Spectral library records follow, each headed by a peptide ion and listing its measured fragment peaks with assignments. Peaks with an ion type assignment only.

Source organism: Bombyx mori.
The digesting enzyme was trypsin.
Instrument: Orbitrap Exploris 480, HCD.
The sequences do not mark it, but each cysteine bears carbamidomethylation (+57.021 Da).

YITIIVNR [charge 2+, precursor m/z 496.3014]
136.076 [96.0%] <imm. Y>
175.119 [12.4%] <y(1)>
249.160 [75.1%] <a(2)>
277.155 [17.4%] <b(2)>
360.195 [11.5%] <b(3)-H2O>
501.318 [38.4%] <y(4)>
614.402 [17.9%] <y(5)>
715.448 [100.0%] <y(6)>
Match probability: 0.98

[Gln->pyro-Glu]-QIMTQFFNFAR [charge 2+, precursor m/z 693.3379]
158.093 [8.2%] <y(1)-NH3>
175.119 [56.7%] <y(1)>
197.129 [30.2%] <a(2)>
229.131 [10.4%] <y(2)-NH3>
246.157 [27.1%] <y(2)>
343.144 [13.9%] <internal MTQ-H2O>
356.164 [40.8%] <b(3)>
361.154 [9.4%] <internal MTQ>
376.201 [12.5%] <y(3)-NH3>
393.225 [100.0%] <y(3)>
439.201 [47.8%] <b(4)-H2O>
456.724 [14.2%] <y(7)-NH3++>
457.214 [47.9%] <b(4)>
567.259 [12.7%] <b(5)-H2O>
654.337 [8.4%] <y(5)>
732.339 [8.8%] <b(6)>
801.407 [10.7%] <y(6)>
912.437 [14.7%] <y(7)-NH3>
Match probability: 0.99

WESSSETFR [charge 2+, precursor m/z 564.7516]
120.081 [10.2%] <imm. F>
158.093 [5.5%] <y(1)-NH3>
159.092 [68.8%] <imm. W>
175.119 [34.6%] <y(1)>
288.134 [15.3%] <a(2)>
305.162 [5.0%] <y(2)-NH3>
316.129 [10.9%] <b(2)>
322.190 [5.7%] <y(2)>
406.211 [4.0%] <y(3)-NH3>
423.236 [13.3%] <y(3)>
552.279 [6.7%] <y(4)>
639.311 [12.3%] <y(5)>
726.343 [23.1%] <y(6)>
795.362 [5.0%] <y(7)-H2O>
813.375 [100.0%] <y(7)>
924.407 [15.8%] <y(8)-H2O>
942.418 [48.6%] <y(8)>
Match probability: 0.99

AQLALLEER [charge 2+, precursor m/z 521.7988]
157.134 [25.8%] <internal LA-CO>
175.119 [50.6%] <y(1)>
183.077 [46.0%] <b(2)-NH3>
185.129 [21.0%] <internal LA>
200.103 [100.0%] <b(2)>
242.150 [22.2%] <internal QL>
304.163 [21.6%] <y(2)>
313.188 [17.7%] <b(3)>
433.203 [11.7%] <y(3)>
546.289 [29.0%] <y(4)>
659.374 [42.3%] <y(5)>
730.411 [77.4%] <y(6)>
843.495 [95.8%] <y(7)>
954.527 [12.4%] <y(8)-NH3>
Match probability: 0.99